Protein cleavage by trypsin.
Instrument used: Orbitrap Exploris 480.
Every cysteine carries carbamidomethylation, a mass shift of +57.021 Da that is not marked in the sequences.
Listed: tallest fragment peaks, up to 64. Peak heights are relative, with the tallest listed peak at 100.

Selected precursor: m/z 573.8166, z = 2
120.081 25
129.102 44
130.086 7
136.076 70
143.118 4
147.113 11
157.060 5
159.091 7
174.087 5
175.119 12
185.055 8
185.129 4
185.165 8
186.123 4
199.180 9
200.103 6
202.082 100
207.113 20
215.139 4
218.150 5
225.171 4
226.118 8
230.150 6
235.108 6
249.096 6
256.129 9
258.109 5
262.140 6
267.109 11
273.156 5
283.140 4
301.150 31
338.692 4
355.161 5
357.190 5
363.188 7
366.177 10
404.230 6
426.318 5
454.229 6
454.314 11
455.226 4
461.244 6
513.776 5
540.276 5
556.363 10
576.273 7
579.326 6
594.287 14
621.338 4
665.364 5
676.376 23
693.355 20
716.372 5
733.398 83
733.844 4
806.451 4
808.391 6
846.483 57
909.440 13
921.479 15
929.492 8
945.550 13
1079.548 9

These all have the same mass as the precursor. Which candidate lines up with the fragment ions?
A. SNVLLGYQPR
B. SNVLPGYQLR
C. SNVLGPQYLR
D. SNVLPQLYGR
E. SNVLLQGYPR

C
The b and y ions that match come to 6 for A, 7 for B, 9 for C, 6 for D and 6 for E.

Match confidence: near certain
Fragment ions:
mz,ion
136.076,imm Y
174.087,a2
175.119,y1
185.055,b2-17
202.082,b2
226.118,internal PQ
273.156,a3
283.140,b3-18
301.150,b3
338.692,y5^2
454.229,b5-17
579.326,y4
676.376,y5
716.372,y6-17
733.398,y6
846.483,y7
945.550,y8